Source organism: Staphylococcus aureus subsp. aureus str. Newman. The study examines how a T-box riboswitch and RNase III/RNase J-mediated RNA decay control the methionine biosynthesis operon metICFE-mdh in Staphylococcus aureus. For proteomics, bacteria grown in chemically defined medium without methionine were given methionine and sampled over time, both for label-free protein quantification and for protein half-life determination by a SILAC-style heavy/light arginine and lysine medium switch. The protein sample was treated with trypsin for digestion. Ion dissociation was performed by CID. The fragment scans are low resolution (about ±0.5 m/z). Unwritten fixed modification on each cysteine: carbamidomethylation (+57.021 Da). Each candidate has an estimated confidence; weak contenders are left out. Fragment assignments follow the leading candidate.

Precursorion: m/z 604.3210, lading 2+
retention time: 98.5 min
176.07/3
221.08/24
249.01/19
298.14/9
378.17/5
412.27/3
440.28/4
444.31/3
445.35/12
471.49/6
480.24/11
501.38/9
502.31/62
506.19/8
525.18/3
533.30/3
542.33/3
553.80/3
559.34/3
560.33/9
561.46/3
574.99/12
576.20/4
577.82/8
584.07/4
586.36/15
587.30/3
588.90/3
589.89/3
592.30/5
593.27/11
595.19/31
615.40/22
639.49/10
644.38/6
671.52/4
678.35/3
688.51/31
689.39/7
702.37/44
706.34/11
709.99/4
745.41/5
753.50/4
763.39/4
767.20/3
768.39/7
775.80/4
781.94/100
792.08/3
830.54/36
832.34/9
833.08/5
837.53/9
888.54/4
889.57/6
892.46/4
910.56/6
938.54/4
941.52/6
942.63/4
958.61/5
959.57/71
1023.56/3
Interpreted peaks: {"298.14": "y2 +LR[+10.0083]", "445.35": "y3 +F", "502.31": "y4 +G", "615.40": "y5 +I", "702.37": "y6 +S", "830.54": "y7 +Q", "959.57": "y8 +E", "480.24": "y8 2+", "553.80": "y9 2+ +F", "249.01": "b2 +TF", "378.17": "b3 +E", "506.19": "b4 +Q", "593.27": "b5 +S", "706.34": "b6 +I", "763.39": "b7 +G", "910.56": "b8 +F", "1023.56": "b9 +L", "941.52": "y8-H2O", "745.41": "b7-H2O", "892.46": "b8-H2O", "221.08": "a2", "678.35": "a6", "595.19": "prec-H2O 2+"}
Leading candidate: TFEQSIGFLR[+10.0083] (0.99)
Mass error: +0.2 ppm; Bond coverage: 9 of 9; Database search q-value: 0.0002; Species: Staphylococcus aureus